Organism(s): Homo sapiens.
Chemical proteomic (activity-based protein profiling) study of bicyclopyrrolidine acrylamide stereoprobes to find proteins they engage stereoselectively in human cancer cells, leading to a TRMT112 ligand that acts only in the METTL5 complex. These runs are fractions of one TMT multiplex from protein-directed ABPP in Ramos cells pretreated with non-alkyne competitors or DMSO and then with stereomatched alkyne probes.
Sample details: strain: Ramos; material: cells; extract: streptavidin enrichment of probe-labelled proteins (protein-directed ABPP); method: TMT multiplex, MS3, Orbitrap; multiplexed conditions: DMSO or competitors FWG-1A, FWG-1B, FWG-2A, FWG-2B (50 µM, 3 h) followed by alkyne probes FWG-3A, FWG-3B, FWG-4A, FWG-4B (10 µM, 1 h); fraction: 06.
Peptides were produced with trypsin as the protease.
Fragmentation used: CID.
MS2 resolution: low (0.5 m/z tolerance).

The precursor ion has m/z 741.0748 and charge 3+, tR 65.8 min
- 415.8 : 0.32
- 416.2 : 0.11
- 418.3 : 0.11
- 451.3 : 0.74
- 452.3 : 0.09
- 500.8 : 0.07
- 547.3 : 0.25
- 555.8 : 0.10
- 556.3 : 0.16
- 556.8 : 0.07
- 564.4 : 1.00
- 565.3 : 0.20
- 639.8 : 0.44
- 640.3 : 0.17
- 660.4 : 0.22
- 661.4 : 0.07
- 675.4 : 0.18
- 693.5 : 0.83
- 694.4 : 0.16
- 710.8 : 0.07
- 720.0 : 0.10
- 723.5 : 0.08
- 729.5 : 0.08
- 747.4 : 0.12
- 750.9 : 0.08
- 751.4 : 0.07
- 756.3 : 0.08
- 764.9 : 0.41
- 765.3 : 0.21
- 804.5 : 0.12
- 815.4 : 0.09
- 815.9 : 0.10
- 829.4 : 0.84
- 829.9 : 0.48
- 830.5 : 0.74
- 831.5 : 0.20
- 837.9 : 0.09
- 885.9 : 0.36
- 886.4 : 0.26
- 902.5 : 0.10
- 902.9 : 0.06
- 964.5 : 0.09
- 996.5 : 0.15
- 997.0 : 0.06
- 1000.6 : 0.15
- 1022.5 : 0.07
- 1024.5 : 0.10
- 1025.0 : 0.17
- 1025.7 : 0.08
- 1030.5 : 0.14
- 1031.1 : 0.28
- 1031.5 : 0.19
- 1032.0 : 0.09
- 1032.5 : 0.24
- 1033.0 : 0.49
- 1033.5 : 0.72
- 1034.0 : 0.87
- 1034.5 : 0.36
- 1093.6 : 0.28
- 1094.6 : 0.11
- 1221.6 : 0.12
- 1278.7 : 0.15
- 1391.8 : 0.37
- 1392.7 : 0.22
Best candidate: (+304.21)-LELSGC(+57.02)EQGLHEIK(+304.21)
Chance of being right: 99%
Modified residues: a TMTpro tag on the N-terminus, carbamidomethylation on C6 and a TMTpro tag on K14 | Matched intensity: 60% | Bonds covered: 13 of 13 | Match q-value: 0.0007 | Protein match: Methylated-DNA--protein-cysteine methyltransferase (MGMT, P16455) | Position in protein: 19-32 | Protein's organism: Homo sapiens | Stretches of unproven order: none
Peak annotations:
- y4++, 415.8
- b1, 418.3
- y1, 451.3
- y1 isotope, 452.3
- y6++, 500.8
- b2 or b7++, 547.3
- y7-H2O++, 555.8
- y2, 564.4
- y2 isotope, 565.3
- b9++, 639.8
- b3, 660.4
- b3 isotope, 661.4
- y3-H2O, 675.4
- y3, 693.5
- y3 isotope, 694.4
- b4, 747.4
- b11++, 764.9
- b5, 804.5
- b12++, 829.4
- y4, 830.5
- y4 isotope, 831.5
- y12++, 837.9
- b13++, 885.9
- y13++, 902.5
- b6, 964.5
- y6, 1000.6
- b7, 1093.6
- b7 isotope, 1094.6
- b8, 1221.6
- b9, 1278.7
- b10, 1391.8
- b10 isotope, 1392.7